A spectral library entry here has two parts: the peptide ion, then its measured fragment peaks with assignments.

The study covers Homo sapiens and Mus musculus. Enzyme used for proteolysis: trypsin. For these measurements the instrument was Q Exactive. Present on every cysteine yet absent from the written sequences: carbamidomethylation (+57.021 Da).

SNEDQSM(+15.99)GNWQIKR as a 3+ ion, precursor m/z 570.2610
{202.0815, 999} [b2]
{175.1186, 986} [y1]
{568.2872, 577} [y9^2+]
{157.0601, 544}
{326.2439, 495}
{185.0554, 472} [b2-NH3]
{901.4999, 442} [y7]
{591.8044, 428}
{129.1019, 423}
{314.0977, 415} [b3-NH3]
{623.8049, 384} [y10-NH3^2+]
{303.2125, 372} [y2]
{115.0502, 356}
{451.2533, 319} [y7^2+]
{689.8268, 313} [y11^2+]
{244.0920, 301} [int. NE]
{416.2963, 300} [y3]
{246.1809, 298}
{213.1590, 293}
{730.4355, 286} [y5]
{754.3559, 276} [y12^2+]
{544.3512, 274} [y4]
{101.0711, 271} [imm Q]
{902.4922, 266}
{331.1222, 266} [b3]
{769.4538, 262}
{603.3118, 240}
{159.0911, 229} [imm W]
{147.1124, 226}
{536.2880, 224} [y9-CH4SO^2+]
{359.2639, 221}
{632.8160, 209}
{755.3486, 208}
{372.1960, 206}
{548.8153, 206}
{657.8259, 206} [y11-CH4SO^2+]
{524.7709, 202} [y8^2+]
{216.0976, 197} [int. QS]
{884.4824, 196} [y7-NH3]
{174.0871, 185} [a2]
{623.3057, 173} [y10-H2O^2+]
{745.8455, 168} [y12-NH3^2+]
{227.0658, 166}
{258.0536, 165}
{722.3528, 165} [y12-CH4SO^2+]
{713.8475, 165}
{110.0714, 164}
{217.0817, 157}
{102.0552, 150} [imm E]
{210.0246, 149}
{112.0871, 148} [imm R-NH3]
{199.0705, 145}
{984.5352, 143} [y8-CH4SO]
{154.0495, 91}
{267.1152, 89}
{411.1140, 87}
{429.1250, 86} [b4-NH3]
{286.1021, 85}
{133.0604, 82}
{562.3224, 82}
{745.3427, 80} [y12-H2O^2+]
{167.0450, 79}
{198.0873, 78} [int. QS-H2O]
{492.7710, 77} [y8-CH4SO^2+]
Confidence in the match: confident, 99%

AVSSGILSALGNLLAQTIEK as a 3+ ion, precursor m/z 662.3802
{143.1175, 999} [a2]
{689.3803, 726} [y6]
{802.4642, 571} [y7]
{171.1123, 470} [b2]
{258.1439, 226} [b3]
{1086.6101, 208} [y10]
{490.2857, 197} [y4]
{618.3444, 159} [y5]
{276.1548, 135} [y2]
{915.5510, 113} [y8]
{147.1126, 110} [y1]
{133.0856, 103}
{285.1548, 100} [int. LGN]
{389.2393, 100} [y3]
{317.1806, 99} [a4]
{345.1741, 92} [b4]
{515.2818, 90} [b6]
{327.1650, 86} [b4-H2O]
{240.1331, 84} [b3-H2O]
{396.2227, 83}
{172.0714, 82} [int. GN]
{786.4319, 80} [b9]
{768.4271, 79} [b9-H2O]
{1029.5902, 72} [y9]
{301.1505, 72} [int. AQT]
{214.0810, 71} [int. SSG-H2O]
{601.3188, 67} [y5-NH3]
{556.3046, 65}
{398.1973, 64}
{458.2614, 62}
{129.1021, 61} [y1-H2O]
{1070.5792, 61} [b12]
{200.1012, 60} [int. AQ]
{600.3295, 60} [y5-H2O]
{178.0533, 59}
{1199.7036, 56} [y11]
{283.1379, 54} [int. AQT-H2O]
{130.0858, 52} [y1-NH3]
{232.0929, 52} [int. SSG]
{1069.5959, 52} [y10-NH3]
{511.2806, 51}
{598.3152, 51}
{200.1382, 50} [int. NL-CO]
{1013.5496, 50}
{120.0806, 48}
{157.1328, 48} [int. AL-CO]
{469.2794, 48}
{311.1714, 48}
{353.2169, 48}
{272.1600, 47} [int. LSA]
{185.1281, 46} [int. AL]
{628.3668, 45} [b7]
{669.3867, 45}
{1357.7557, 44} [y13]
{671.3698, 42} [y6-H2O]
{416.2132, 42}
{414.2351, 41} [int. LAQT]
{254.1492, 41} [int. LSA-H2O]
{529.2978, 40}
{655.3389, 40}
{228.1335, 39} [int. NL]
{440.2462, 38}
{616.3275, 38}
{402.1956, 38} [b5]
Confidence in the match: confident, 99%